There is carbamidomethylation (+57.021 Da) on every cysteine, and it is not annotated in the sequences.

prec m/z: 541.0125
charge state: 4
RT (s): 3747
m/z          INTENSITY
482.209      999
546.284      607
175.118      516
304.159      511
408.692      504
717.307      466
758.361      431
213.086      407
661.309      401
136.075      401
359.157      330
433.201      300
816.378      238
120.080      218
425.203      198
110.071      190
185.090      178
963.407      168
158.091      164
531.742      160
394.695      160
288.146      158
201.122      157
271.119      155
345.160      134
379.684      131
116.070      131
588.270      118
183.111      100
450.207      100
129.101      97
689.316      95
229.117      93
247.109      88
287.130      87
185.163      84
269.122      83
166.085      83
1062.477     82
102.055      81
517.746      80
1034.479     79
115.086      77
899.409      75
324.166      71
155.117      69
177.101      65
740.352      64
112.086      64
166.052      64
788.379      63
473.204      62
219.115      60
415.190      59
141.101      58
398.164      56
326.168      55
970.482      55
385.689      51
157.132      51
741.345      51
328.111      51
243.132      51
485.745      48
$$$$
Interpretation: MRHYEVM[Oxidation]VILDPDLEER
Assignment confidence: 0.99
Not ruled out: none
Precursor mass error: -6.2 ppm
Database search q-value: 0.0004
Taxon: Streptomyces coelicolor
Order not fixed by the main ion series: M1-R2, I9-D11
Identified fragments: {"immonium E": 102.055, "immonium H": 110.071, "immonium R-NH3": 112.086, "immonium Y": 136.075, "y1-NH3": 158.091, "y1": 175.118, "internal DP-CO": 185.090, "internal EV-CO": 201.122, "internal DP": 213.086, "internal VM[Oxidation]-CO": 219.115, "internal EV": 229.117, "internal LE": 243.132, "internal VM[Oxidation]": 247.109, "b2-NH3": 271.119, "y2-NH3": 287.130, "b2": 288.146, "y2": 304.159, "internal LDP": 326.168, "internal DPD": 328.111, "b5++": 359.157, "y6++": 379.684, "b6++": 408.692, "y3-H2O": 415.190, "b3": 425.203, "y3": 433.201, "b7-H2O++": 473.204, "b7++": 482.209, "b8++": 531.742, "y4": 546.284, "b4": 588.270, "y5": 661.309, "a5": 689.316, "b5": 717.307, "y6-H2O": 740.352, "y6": 758.361, "a6": 788.379, "b6": 816.378, "b7-CH4SO": 899.409, "b7": 963.407, "a8": 1034.479, "b8": 1062.477}

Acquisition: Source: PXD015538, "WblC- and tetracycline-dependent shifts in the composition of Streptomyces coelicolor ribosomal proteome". This one is from Streptomyces coelicolor A3(2). The study tests whether the antibiotic-responsive transcription factor WblC (WhiB7) changes the protein composition of ribosomes during tetracycline stress in Streptomyces coelicolor. 70S ribosome fractions from untreated wild type, tetracycline-treated wild type and tetracycline-treated ΔwblC cells were compared by label-free quantitative proteomics. Recorded for this sample: strain: A3(2); material: 70S ribosome fraction; genotype: wblC deletion mutant; treatment: tetracycline; dose: 0.25 µg/ml; time: 2 h. The protease used was trypsin. The fragmentation method was HCD, and the measurements were made on Q Exactive.